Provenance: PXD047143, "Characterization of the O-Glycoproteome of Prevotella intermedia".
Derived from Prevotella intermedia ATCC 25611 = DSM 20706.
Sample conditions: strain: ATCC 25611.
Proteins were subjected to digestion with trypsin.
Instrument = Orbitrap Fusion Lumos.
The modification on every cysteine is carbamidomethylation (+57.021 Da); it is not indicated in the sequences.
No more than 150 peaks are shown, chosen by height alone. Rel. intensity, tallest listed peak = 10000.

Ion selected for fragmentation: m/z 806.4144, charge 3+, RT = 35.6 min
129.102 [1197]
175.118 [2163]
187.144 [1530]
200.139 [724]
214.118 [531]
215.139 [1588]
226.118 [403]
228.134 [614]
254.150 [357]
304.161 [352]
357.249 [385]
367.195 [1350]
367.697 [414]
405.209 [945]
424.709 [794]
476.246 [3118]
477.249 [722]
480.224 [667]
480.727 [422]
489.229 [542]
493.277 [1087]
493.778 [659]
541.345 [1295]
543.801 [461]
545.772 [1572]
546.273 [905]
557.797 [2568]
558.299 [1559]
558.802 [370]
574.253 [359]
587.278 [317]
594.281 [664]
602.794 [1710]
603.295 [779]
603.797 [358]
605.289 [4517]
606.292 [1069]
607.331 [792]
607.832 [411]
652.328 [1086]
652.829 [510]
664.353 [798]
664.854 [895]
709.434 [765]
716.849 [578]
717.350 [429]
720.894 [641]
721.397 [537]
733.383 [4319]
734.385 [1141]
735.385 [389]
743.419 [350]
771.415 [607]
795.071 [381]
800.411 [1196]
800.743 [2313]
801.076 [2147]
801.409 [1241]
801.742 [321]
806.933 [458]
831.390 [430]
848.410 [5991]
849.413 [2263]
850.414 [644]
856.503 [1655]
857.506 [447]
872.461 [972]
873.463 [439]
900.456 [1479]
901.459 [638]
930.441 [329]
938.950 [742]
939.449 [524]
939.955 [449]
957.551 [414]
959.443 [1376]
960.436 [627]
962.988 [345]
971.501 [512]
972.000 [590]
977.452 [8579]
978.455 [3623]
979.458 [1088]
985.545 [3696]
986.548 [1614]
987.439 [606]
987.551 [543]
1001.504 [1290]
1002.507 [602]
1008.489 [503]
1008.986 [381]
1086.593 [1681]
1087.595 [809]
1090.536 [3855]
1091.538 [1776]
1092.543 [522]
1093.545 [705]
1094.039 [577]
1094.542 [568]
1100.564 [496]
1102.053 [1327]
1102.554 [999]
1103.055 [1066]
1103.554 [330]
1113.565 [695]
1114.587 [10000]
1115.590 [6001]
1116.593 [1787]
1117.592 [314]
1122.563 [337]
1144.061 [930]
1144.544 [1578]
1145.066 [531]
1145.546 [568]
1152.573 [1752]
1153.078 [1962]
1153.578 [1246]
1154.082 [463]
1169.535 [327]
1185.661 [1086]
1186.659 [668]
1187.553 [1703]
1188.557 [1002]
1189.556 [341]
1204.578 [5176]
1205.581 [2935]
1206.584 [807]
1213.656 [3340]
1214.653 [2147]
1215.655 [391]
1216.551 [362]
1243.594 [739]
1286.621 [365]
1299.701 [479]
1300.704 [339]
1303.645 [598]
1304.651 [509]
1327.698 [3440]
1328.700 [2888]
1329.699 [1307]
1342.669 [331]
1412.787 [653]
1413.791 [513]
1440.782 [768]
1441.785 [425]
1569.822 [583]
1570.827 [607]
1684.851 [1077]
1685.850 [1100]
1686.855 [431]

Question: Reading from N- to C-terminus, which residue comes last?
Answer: Residue: arginine (R).

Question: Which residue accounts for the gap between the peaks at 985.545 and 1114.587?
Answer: Gap of 129.042 observed, consistent with residue mass 129.043 for glutamate (E).

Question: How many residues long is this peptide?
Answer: 21 residues long.

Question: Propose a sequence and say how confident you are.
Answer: ITGIRPAFEEVNLEDKEATER
Match confidence: firm
Other contenders: none

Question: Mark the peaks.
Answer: 175.118 -> y1 | 187.144 -> a2 | 200.139 -> int NL-CO | 214.118 -> int VN | 215.139 -> b2 | 228.134 -> int NL | 254.150 -> b3-H2O | 304.161 -> y2 | 367.195 -> y6²⁺ | 367.697 -> y6²⁺ iso1 | 405.209 -> y3 | 424.709 -> y7²⁺ | 476.246 -> y4 | 477.249 -> y4 iso1 | 480.224 -> y8-H2O²⁺ | 480.727 -> y8-H2O²⁺ iso1 | 489.229 -> y8²⁺ | 493.277 -> b9²⁺ | 493.778 -> b9²⁺ iso1 | 541.345 -> b5 | 545.772 -> y9²⁺ | 546.273 -> y9²⁺ iso1 | 557.797 -> b10²⁺ | 558.299 -> b10²⁺ iso1 | 558.802 -> b10²⁺ iso2 | 574.253 -> int PAFEE | 587.278 -> y5-H2O | 594.281 -> y10-NH3²⁺ | 602.794 -> y10²⁺ | 603.295 -> y10²⁺ iso1 | 603.797 -> y10²⁺ iso2 | 605.289 -> y5 | 606.292 -> y5 iso1 | 607.331 -> b11²⁺ | 607.832 -> b11²⁺ iso1 | 652.328 -> y11²⁺ | 652.829 -> y11²⁺ iso1 | 664.353 -> b12²⁺ | 664.854 -> b12²⁺ iso1 | 709.434 -> b7 | 716.849 -> y12²⁺ | 717.350 -> y12²⁺ iso1 | 720.894 -> b13²⁺ | 721.397 -> b13²⁺ iso1 | 733.383 -> y6 | 734.385 -> y6 iso1 | 735.385 -> y6 iso2 | 800.411 -> prec-H2O³⁺ | 800.743 -> prec-NH3³⁺ | 801.076 -> prec-NH3³⁺ iso1 | 801.409 -> prec-NH3³⁺ iso2 | 801.742 -> prec-NH3³⁺ iso3 | 831.390 -> y7-NH3 | 848.410 -> y7 | 849.413 -> y7 iso1 | 850.414 -> y7 iso2 | 856.503 -> b8 | 857.506 -> b8 iso1 | 930.441 -> y16-NH3²⁺ | 938.950 -> y16²⁺ | 939.449 -> y16²⁺ iso1 | 939.955 -> y16²⁺ iso2 | 957.551 -> a9 | 959.443 -> y8-H2O | 971.501 -> b17²⁺ | 972.000 -> b17²⁺ iso1 | 977.452 -> y8 | 978.455 -> y8 iso1 | 979.458 -> y8 iso2 | 985.545 -> b9 | 986.548 -> b9 iso1 | 987.551 -> b9 iso2 | 1008.489 -> y17-NH3²⁺ | 1008.986 -> y17-NH3²⁺ iso1 | 1086.593 -> a10 | 1087.595 -> a10 iso1 | 1090.536 -> y9 | 1091.538 -> y9 iso1 | 1092.543 -> y9 iso2 | 1093.545 -> y19-NH3²⁺ | 1094.039 -> y19-NH3²⁺ iso1 | 1094.542 -> y19-NH3²⁺ iso2 | 1102.053 -> y19²⁺ | 1102.554 -> y19²⁺ iso1 | 1103.055 -> y19²⁺ iso2 | 1103.554 -> y19²⁺ iso3 | 1114.587 -> b10 | 1115.590 -> b10 iso1 | 1116.593 -> b10 iso2 | 1117.592 -> b10 iso3 | 1144.061 -> y20-NH3²⁺ | 1152.573 -> y20²⁺ | 1153.078 -> y20²⁺ iso1 | 1153.578 -> y20²⁺ iso2 | 1154.082 -> y20²⁺ iso3 | 1185.661 -> a11 | 1186.659 -> a11 iso1 | 1187.553 -> y10-NH3 | 1188.557 -> y10-NH3 iso1 | 1189.556 -> y10-NH3 iso2 | 1204.578 -> y10 | 1205.581 -> y10 iso1 | 1206.584 -> y10 iso2 | 1213.656 -> b11 | 1214.653 -> b11 iso1 | 1215.655 -> b11 iso2 | 1286.621 -> y11-NH3 | 1299.701 -> a12 | 1300.704 -> a12 iso1 | 1303.645 -> y11 | 1304.651 -> y11 iso1 | 1327.698 -> b12 | 1328.700 -> b12 iso1 | 1329.699 -> b12 iso2 | 1412.787 -> a13 | 1413.791 -> a13 iso1 | 1440.782 -> b13 | 1441.785 -> b13 iso1 | 1569.822 -> b14 | 1570.827 -> b14 iso1 | 1684.851 -> b15 | 1685.850 -> b15 iso1 | 1686.855 -> b15 iso2